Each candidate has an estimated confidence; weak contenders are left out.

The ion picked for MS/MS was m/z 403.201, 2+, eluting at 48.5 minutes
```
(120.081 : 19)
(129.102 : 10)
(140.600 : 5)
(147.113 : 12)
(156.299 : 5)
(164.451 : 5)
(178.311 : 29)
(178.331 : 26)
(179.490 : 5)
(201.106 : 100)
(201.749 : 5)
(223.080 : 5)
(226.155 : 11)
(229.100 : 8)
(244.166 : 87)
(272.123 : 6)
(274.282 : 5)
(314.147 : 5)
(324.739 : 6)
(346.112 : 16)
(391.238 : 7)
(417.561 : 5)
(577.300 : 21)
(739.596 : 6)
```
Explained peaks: none
Candidate: not identified

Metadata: Experimental condition: organism: Arabidopsis thaliana; material: recombinant DMC1 protein purified from Escherichia coli; treatment: in vitro ubiquitination assay. Protease: trypsin. Mass spectrometer used: Orbitrap Fusion Lumos.